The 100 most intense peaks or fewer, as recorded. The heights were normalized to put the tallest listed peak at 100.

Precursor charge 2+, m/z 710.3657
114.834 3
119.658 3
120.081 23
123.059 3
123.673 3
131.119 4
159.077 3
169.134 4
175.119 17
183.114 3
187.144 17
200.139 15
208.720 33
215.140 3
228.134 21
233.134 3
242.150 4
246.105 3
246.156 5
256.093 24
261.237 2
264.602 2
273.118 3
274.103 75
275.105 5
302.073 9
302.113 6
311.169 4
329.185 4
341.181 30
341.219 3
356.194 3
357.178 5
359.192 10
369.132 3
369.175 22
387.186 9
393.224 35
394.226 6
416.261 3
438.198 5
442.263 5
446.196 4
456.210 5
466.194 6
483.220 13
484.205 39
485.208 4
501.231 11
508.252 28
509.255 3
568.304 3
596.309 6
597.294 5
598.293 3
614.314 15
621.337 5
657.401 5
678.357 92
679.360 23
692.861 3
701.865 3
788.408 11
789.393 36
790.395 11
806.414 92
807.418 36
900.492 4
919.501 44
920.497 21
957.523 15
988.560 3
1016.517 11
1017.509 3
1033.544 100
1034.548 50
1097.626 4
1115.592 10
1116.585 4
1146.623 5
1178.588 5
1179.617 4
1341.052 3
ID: GDTINIQGIDFAR (0.99)
Mods: none
Precursor error: +1.0 ppm
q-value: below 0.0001
Precursor neutral mass: 1418.717 Da
Order taken from the database: G1-T3
Peak annotations:
mz,ion
1033.54,y(9)
806.41,y(7)
678.36,y(6)
274.10,b(3)
1034.55,y(9) M+1
919.50,y(8)
484.21,b(5)-NH3
807.42,y(7) M+1
789.39,y(7)-NH3
393.22,y(3)
508.25,y(4)
256.09,b(3)-H2O
679.36,y(6) M+1
120.08,imm F
369.18,b(4)-H2O
228.13,int IN
920.50,y(8) M+1
187.14,int TI-CO
175.12,y(1)
614.31,b(6)
200.14,int IN-CO
483.22,b(5)-H2O
1016.52,y(9)-NH3
501.23,b(5)
788.41,y(7)-H2O
790.40,y(7)-NH3 M+1
359.19,a(4)
387.19,b(4)
596.31,b(6)-H2O
394.23,y(3) M+1
442.26,int TINI
275.11,b(3) M+1
621.34,y(5)
597.29,b(6)-NH3
1146.62,y(10)
246.16,y(2)
242.15,int IQ
311.17,int TIN-H2O
485.21,b(5)-NH3 M+1
329.19,int TIN
356.19,int NIQ
509.26,y(4) M+1
215.14,int TI
341.22,int INI
598.29,b(6)-NH3 M+1
246.11,a(3)

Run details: Sample details: organism: Liquorilactobacillus hordei; strain: TMW 1.1822; material: whole culture cells; treatment: none (single culture); time: 10 hour; medium: water kefir medium. Protease: trypsin. The spectra come from Q Exactive HF, and fragmentation was by HCD.